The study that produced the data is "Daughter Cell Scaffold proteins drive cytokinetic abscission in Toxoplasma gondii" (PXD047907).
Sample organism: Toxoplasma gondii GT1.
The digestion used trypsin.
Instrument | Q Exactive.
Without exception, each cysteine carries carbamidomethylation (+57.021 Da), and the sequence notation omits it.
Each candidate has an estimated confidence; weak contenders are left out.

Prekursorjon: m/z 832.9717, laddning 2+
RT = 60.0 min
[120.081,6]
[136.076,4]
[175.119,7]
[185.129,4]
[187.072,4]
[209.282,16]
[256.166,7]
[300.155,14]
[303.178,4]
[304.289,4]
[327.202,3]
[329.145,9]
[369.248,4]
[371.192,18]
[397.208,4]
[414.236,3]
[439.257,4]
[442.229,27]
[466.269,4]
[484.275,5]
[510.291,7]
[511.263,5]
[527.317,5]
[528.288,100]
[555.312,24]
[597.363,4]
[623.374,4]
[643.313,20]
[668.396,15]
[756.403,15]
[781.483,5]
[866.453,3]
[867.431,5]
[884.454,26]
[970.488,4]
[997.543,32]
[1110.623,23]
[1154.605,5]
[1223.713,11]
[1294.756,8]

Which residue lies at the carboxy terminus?
R, that is, arginine.

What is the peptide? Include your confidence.
DALAALLLQLDPQQR (firm, 99%)

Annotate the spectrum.
y1 = 175.119; internal AL = 185.129; b2 = 187.072; internal ALA = 256.166; b3 = 300.155; y2 = 303.178; internal ALAA = 327.202; internal LAAL = 369.248; b4 = 371.192; a5 = 414.236; b5 = 442.229; y4-NH3 = 511.263; a6 = 527.317; y4 = 528.288; b6 = 555.312; y5 = 643.313; b7 = 668.396; y6 = 756.403; b8 = 781.483; y7-H2O = 866.453; y7-NH3 = 867.431; y7 = 884.454; y8 = 997.543; y9 = 1110.623; y10 = 1223.713; y11 = 1294.756

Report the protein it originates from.
AP2 domain transcription factor AP2X-7 (TGGT1_214840, S7UQH1), residues 1658 to 1672.

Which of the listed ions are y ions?
y1, y2, y4, y5, y6, y7, y8, y9, y10 and y11.